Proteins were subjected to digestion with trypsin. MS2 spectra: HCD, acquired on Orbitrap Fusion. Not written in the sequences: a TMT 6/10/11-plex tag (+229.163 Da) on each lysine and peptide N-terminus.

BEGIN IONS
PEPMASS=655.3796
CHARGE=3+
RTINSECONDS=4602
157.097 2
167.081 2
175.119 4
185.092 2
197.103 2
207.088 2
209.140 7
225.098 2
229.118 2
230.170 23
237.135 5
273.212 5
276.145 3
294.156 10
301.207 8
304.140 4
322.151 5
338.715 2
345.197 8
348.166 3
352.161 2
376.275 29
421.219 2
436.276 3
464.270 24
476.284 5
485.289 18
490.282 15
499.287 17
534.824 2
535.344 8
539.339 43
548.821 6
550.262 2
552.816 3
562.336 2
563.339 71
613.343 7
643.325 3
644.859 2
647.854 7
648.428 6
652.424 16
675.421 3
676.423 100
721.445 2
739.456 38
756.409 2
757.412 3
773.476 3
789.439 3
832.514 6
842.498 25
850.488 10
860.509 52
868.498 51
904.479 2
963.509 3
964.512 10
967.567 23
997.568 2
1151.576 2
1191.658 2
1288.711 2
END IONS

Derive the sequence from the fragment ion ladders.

Precursor m/z 655.3796, charge 3+, neutral mass 1963.117 Da.

y fragments, read from the C-terminus, starting with one water and one proton (19.018):
y1 376.275: +357.257 = K(+229.16)
y2 539.339: +163.064 = Y
y3 652.424: +113.085 = L/I
y4 739.456: +87.032 = S
y5 868.498: +129.042 = E
y6 967.567: +99.069 = V
y8 1191.658: +224.091 = perhaps H + S (order unknown)
y9 1288.711: +97.053 = P
From the last y ion to the whole peptide (MH+): 675.41 = a gap that this step does not resolve

The b series is read from the N-terminus and starts from a proton (1.007):
b1 301.207: +300.200 = A with the terminal +229.16
b2 464.270: +163.063 = Y
b3 563.339: +99.069 = V
b4 676.423: +113.084 = L/I
b5 773.476: +97.053 = P
b6 860.509: +87.033 = S
b7 997.568: +137.059 = H

The matching sequence is AYVIPSHVESLYK, which has a calculated mass of 1963.118 Da. The steps do not tell L from I, so the letters chosen there are not shown by the ladders.

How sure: confident
Assigned peaks: b4 (676.423), b3 (563.339), b6 (860.509), y5 (868.498), y2 (539.339), y4 (739.456), y1 (376.275), b6-18 (842.498), b2 (464.270), intact tag (230.170), y6 (967.567), b7(2+) (499.287), y3 (652.424), b7-18(2+) (490.282), y5-18 (850.488), b1 (301.207), a3 (535.344), b9(2+) (613.343), b10-18(2+) (647.854), internal-HV-28 (209.140), a6 (832.514), b8(2+) (548.821), a4 (648.428), internal-HV (237.135), internal-PSH (322.151), a1 (273.212), internal-PSH-18 (304.140), b5 (773.476), y7(2+) (552.816), a2 (436.276), internal-PSHV (421.219), internal-PS (185.092), y9 (1288.711), internal-PSHVE (550.262), internal-SH-28 (197.103), internal-VE (229.118), internal-PS-18 (167.081), b7 (997.568), internal-PS-28 (157.097), y9(2+) (644.859), y8 (1191.658), internal-SH-18 (207.088), y4-18 (721.445), internal-SH (225.098)